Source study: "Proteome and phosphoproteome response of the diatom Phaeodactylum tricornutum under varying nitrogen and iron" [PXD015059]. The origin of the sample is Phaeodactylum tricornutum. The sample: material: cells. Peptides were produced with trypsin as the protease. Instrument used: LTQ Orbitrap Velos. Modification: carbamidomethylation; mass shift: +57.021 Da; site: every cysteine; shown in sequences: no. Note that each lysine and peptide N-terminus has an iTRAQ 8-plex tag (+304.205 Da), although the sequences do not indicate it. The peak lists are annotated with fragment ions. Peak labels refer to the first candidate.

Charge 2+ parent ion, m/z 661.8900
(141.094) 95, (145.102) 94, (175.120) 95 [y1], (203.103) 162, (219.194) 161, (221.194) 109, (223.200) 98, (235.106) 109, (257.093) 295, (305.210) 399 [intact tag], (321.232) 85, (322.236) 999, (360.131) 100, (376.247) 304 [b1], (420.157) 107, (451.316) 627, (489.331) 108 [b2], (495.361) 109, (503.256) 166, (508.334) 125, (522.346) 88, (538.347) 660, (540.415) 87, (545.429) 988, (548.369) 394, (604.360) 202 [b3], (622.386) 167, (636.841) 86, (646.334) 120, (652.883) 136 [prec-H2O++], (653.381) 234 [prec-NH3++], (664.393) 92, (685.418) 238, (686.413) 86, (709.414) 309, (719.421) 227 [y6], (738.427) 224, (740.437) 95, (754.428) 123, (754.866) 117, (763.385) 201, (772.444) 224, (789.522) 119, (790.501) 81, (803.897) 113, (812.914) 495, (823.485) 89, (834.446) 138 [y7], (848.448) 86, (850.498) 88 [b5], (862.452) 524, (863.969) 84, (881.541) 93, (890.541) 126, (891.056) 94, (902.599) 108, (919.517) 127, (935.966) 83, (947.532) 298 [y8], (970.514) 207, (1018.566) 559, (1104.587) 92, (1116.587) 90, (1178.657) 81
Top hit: AIDFVLANR (probable)
Theoretical neutral mass: 1321.7661 Da; Source protein: Uncharacterized protein (PTTT1_LOCUS4324, A0A8J9WZW6); Location: 217-225; Protein's organism: Phaeodactylum tricornutum; Order not fixed by the main ion series: F4-V5, L6-N8